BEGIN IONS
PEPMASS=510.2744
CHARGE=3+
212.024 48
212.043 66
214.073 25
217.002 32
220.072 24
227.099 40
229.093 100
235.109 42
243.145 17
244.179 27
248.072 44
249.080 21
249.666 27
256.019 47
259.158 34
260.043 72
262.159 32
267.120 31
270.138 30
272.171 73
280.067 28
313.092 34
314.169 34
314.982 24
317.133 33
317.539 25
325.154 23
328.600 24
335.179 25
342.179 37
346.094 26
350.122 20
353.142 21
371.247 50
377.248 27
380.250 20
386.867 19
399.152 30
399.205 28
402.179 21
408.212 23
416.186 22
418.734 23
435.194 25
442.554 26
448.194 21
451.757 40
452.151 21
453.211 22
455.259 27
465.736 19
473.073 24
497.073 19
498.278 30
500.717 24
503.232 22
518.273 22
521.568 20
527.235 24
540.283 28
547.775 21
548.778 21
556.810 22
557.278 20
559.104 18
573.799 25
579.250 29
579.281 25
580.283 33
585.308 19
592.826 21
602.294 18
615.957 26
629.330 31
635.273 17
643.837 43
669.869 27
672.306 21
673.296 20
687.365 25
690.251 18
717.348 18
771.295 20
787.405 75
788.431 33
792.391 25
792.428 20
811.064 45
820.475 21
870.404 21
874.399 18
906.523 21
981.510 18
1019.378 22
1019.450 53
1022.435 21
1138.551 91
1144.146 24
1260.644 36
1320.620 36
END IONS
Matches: {"SSILNNITTSHVSR": 0.90}
Molecular formula: C63H109N21O23
Monoisotopic mass: 1527.8005 Da
Precursor error: +0.6 ppm
Intensity explained: 5%
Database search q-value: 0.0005
Measured neutral mass: 1527.801 Da
Order taken from the database: S1-N6, H11-R14
Peaks accounted for: 498.278 y4 | 585.308 y5 | 629.330 b6 | 787.405 y7

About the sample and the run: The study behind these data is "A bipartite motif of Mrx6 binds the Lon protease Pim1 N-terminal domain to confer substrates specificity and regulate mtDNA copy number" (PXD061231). The sample was obtained from Saccharomyces cerevisiae. Experimental condition: material: mitochondria. Digestion was done with trypsin. The instrument used was impact II. Where isotope peaks gave a fragment's charge, it was converted to its singly charged m/z.